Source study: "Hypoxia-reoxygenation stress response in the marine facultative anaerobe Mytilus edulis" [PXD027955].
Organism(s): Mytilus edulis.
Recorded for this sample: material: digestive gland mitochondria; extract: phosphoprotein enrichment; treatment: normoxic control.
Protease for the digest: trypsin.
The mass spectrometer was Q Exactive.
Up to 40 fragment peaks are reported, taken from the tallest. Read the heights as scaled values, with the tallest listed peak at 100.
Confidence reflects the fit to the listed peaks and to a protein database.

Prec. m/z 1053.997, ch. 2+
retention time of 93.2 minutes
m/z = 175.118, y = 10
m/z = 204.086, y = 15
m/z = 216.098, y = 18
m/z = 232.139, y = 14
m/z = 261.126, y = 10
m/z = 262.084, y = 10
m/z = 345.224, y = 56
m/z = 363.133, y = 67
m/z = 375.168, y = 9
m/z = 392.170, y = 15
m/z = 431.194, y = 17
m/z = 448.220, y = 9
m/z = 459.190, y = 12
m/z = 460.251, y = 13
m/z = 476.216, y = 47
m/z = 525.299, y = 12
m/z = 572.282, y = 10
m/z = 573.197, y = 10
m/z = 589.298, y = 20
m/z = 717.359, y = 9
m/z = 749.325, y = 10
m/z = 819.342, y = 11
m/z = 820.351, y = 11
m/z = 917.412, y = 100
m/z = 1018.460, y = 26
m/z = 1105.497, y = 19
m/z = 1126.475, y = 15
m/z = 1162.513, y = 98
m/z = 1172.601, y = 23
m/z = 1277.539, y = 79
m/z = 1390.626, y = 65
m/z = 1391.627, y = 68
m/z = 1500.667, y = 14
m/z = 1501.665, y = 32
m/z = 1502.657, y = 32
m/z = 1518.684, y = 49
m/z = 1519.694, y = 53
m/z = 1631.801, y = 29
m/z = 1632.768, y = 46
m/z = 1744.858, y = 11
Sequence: TNM(ox)LLQLDGSTPAC(cam)EDIGR (99%)
Mods: oxidation on M3 and carbamidomethylation on C14; Chemical formula: C85H143N25O33S2; Backbone bonds with an ion: 17 of 18; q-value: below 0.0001; From protein: PMPCB (MEDL_52818, A0A8S3U3K4); Location: 380-398; Species: Mytilus edulis
Marked peaks: 917.412 (y8); 1162.513 (y11); 1277.539 (y12); 1391.627 (y13 13C); 363.133 (b3); 1390.626 (y13); 345.224 (y3); 1519.694 (b14 13C); 1518.684 (b14); 476.216 (b4); 1502.657 (b14-NH3 13C); 1501.665 (b14-NH3); 1018.460 (y9); 589.298 (b5); 1105.497 (y10); 216.098 (b2); 1500.667 (b14-H2O); 232.139 (y2); 460.251 (y4); 459.190 (b4-NH3); 525.299 (b5-CH4SO); 1744.858 (y16); 820.351 (y7); 175.118 (y1); 573.197 (PAC(cam)ED internal); 749.325 (y6); 261.126 (M(ox)L internal); 262.084 (NM(ox) internal); 375.168 (NM(ox)L internal); 448.220 (a4); 717.359 (b6)